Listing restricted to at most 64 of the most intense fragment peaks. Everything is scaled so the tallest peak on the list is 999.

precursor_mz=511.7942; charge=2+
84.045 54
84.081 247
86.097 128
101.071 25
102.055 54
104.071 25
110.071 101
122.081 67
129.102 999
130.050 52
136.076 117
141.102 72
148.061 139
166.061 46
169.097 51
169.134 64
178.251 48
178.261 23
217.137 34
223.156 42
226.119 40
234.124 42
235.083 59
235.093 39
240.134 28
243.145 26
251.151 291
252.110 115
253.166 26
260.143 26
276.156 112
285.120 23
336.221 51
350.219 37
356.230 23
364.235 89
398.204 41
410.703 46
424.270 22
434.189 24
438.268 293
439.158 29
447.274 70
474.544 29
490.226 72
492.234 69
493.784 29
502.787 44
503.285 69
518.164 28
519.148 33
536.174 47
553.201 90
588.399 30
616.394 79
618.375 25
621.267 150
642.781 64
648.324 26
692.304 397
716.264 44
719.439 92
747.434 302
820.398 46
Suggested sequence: IRKFAMKE
Reliability: strong
Modified residues: none
Formula: C46H79N13O11S
Calculated mass: 1021.5743 Da
Observed mass: 1021.574 Da
Identified fragments: 148.061 (y1); 276.156 (y2); 616.394 (b5); 747.434 (b6); 438.268 (b7(2+)); 130.050 (y1-H2O); 253.166 (b2-NH3); 588.399 (a5); 719.439 (a6); 502.787 (parent-H2O(2+)); 503.285 (parent-NH3(2+)); 84.045 (Imm-E-H2O); 84.081 (Imm-K-NH3); 86.097 (Imm-L/I); 102.055 (Imm-E)

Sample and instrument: Sample: Homo sapiens. The sample: material: cell lysate affinity pull-down; extract: anti-HA pull-down. Protein cleavage by Glu-C. Peptides were fragmented with HCD and the spectra were recorded on Orbitrap Fusion Lumos.